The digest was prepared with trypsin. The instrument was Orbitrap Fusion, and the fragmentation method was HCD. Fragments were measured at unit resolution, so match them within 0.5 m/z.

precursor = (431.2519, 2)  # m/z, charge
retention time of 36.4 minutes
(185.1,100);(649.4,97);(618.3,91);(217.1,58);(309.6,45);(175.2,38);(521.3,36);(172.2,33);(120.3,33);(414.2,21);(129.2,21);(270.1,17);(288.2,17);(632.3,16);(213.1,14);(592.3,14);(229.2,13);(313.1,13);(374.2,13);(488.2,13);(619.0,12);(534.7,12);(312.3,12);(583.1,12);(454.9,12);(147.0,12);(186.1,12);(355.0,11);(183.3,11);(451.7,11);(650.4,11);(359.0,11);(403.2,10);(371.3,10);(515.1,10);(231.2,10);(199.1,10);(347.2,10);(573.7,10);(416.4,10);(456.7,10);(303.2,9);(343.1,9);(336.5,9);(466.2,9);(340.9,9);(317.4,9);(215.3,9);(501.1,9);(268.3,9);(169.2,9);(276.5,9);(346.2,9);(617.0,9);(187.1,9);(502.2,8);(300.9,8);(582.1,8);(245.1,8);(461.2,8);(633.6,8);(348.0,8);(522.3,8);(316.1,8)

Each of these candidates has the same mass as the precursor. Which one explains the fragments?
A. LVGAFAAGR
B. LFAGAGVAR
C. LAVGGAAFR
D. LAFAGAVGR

LVGAFAAGR (A). Counting the matched b and y ions gives 10 for A, 2 for B, 4 for C and 3 for D.

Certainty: 0.99
Peak assignments:
* 120.3 = imm. F
* 175.2 = y_1
* 185.1 = a_2
* 213.1 = b_2
* 270.1 = b_3
* 303.2 = y_3
* 374.2 = y_4
* 488.2 = b_5
* 521.3 = y_5
* 522.3 = y_5 13C
* 592.3 = y_6
* 649.4 = y_7
* 650.4 = y_7 13C